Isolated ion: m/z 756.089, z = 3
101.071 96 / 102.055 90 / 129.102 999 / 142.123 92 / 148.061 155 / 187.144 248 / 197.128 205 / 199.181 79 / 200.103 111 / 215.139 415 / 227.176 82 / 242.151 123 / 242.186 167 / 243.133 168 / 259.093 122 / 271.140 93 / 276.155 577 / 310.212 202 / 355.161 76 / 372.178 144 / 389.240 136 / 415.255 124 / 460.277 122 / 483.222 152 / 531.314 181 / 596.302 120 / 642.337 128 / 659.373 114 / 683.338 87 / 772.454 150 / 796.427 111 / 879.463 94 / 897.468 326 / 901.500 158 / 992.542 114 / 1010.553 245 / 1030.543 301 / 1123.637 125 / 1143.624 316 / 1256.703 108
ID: ITLSPEGAQLLLEEIQAALKE (almost certain, 99%)
Mods: none; Monoisotopic mass: 2265.2468 Da; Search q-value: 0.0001; Residues whose order the peaks leave open: I1-T2, L3-S4, P5-Q9
Interpreted peaks: imm(Q) (101.071), imm(E) (102.055), y1 (148.061), a2 (187.144), b2-18 (197.128), internal LL-28 (199.181), internal AQ (200.103), b2 (215.139), internal LL (227.176), internal QL (242.151), internal LK (242.186), internal LE (243.133), internal EE (259.093), internal QAA (271.140), y2 (276.155), b3-18 (310.212), internal PEGA (355.161), internal LEE (372.178), y3 (389.240), b4 (415.255), y4 (460.277), internal PEGAQ (483.222), y5 (531.314), internal PEGAQL (596.302), y6 (659.373), y7 (772.454), b9-18 (879.463), b9 (897.468), y8 (901.500), b10-18 (992.542), b10 (1010.553), y9 (1030.543), b11 (1123.637), y10 (1143.624), y11 (1256.703)

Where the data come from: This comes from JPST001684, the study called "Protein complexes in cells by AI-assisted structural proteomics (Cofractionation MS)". The biological material was derived from Bacillus subtilis subsp. subtilis str. 168. Sample conditions: strain: 168. The peptides result from digestion with trypsin. Spectra were acquired on Q Exactive.